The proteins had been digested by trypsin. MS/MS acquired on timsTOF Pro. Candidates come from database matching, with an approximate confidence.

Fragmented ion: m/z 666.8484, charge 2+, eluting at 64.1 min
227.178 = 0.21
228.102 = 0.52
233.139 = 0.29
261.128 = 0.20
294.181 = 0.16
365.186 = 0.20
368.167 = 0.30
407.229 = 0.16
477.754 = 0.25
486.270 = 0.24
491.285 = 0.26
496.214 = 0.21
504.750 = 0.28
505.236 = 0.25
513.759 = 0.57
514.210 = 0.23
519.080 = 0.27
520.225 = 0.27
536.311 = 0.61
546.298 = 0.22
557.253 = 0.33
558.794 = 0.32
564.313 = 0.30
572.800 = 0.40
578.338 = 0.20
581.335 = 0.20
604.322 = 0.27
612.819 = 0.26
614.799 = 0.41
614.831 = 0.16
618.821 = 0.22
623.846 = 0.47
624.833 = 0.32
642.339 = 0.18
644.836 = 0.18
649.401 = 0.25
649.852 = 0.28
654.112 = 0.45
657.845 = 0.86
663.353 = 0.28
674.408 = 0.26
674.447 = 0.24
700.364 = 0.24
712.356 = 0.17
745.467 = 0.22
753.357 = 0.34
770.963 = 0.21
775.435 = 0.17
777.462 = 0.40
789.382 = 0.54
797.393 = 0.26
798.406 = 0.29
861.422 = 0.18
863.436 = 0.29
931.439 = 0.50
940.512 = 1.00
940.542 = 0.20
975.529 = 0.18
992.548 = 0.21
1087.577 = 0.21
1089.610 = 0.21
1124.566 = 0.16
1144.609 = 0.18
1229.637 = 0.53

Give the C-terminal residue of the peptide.
The residue is lysine (K).

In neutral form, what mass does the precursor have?
1331.682 Da, from (m/z − 1.00728) × 2.

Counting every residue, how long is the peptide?
It has 11 residues.

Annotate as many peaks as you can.
294.18 is y2+ +FK, 536.31 is y4+ +IE, 649.40 is y5+ +L, 777.46 is y6+ +Q, 940.51 is y7+ +Y, 1087.58 is y8+ +F, 1144.61 is y9+ +G, 572.80 is y9++, 797.39 is b7+, 228.10 is b3-H2O+, 657.85 is parent-H2O++

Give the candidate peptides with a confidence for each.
{"STGFYQLIEFK": "high, 99%"}

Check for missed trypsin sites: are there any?
Missed cleavages: none.